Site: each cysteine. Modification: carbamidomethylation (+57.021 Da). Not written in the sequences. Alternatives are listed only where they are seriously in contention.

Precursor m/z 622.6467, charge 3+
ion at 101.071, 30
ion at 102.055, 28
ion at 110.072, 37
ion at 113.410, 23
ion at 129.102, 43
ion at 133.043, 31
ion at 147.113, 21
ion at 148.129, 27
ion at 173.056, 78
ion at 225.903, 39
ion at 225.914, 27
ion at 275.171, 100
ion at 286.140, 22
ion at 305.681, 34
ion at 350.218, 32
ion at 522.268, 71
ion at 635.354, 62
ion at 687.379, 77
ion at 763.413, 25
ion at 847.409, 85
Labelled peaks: y(1) (147.113), y(3) (275.171), y(7) (687.379), y(8) (847.409), b(1) (173.056), b(2) (286.140), b(4) (522.268), b(5) (635.354), b(6) (763.413), y(1)-H2O (129.102), internal IVH (350.218), imm(Q) (101.071), imm(E) (102.055), imm(H) (110.072), imm(C(cam)) (133.043)
Peptide call: [Carbamyl]-EIVHIQAGQCGNQIGAK
Estimated confidence: about even
Not ruled out: [Carbamyl]-EIVHLQAGQCGNQIGAK - about even
I/L variants: identical fragment masses.
Precursor neutral mass: 1864.918 Da

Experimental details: Sampled organism(s): Mus musculus. Sample details: strain: NIH3T3; material: cell lysate; extract: biotinylated 20(S)-hydroxycholesterol probe pulldown. The digesting enzyme was trypsin. Peptide fragmentation: HCD.